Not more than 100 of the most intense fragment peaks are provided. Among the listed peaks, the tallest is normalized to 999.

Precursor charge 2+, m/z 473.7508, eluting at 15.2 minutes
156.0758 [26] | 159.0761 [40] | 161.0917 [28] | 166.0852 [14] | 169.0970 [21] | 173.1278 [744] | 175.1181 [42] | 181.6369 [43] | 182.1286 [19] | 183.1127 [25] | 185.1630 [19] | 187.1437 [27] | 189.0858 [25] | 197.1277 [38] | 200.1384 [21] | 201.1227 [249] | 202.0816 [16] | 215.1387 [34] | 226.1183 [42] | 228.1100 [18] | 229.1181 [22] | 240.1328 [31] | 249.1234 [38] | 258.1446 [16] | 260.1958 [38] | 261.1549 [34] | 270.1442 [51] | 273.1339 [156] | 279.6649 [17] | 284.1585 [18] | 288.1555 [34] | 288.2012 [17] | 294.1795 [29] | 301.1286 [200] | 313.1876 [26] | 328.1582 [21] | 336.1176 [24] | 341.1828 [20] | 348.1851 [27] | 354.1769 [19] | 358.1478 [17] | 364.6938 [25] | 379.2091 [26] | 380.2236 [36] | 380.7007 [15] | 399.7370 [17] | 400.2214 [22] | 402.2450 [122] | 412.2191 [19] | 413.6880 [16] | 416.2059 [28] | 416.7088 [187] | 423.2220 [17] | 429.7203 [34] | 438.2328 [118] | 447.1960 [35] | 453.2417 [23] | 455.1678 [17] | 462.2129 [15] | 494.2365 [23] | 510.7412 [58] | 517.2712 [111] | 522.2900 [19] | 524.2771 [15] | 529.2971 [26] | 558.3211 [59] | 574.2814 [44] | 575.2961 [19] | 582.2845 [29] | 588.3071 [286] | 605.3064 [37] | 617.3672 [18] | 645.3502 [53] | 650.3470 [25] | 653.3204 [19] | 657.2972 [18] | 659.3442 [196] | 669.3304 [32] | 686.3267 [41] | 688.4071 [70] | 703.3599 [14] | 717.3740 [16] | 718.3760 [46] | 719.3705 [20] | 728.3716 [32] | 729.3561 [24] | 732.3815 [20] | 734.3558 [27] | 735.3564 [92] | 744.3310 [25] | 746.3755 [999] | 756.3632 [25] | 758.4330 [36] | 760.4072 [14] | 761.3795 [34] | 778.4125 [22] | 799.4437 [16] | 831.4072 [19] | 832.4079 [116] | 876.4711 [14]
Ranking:
1. SLSAADNIR [secure]
Modifications: none | Error: -1.0 ppm | Bond coverage: 7 of 8 | Species: Saccharomyces cerevisiae | Measured neutral mass: 945.487 Da
Ions assigned:
159.0761: int. SA
173.1278: a2
175.1181: y1
183.1127: b2-H2O
201.1227: b2
270.1442: b3-H2O
288.1555: b3
288.2012: y2
341.1828: b4-H2O
402.2450: y3
412.2191: b5-H2O
517.2712: y4
588.3071: y5
659.3442: y6
728.3716: y7-H2O
729.3561: y7-NH3
746.3755: y7

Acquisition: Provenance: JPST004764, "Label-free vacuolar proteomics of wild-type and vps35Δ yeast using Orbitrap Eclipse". The sample was obtained from Saccharomyces cerevisiae. Sample details: strain: BY4741; material: isolated vacuoles; genotype: vps35 deletion; time: stationary phase. Digestion: trypsin. Fragment spectra were generated by HCD and measured on Orbitrap Eclipse.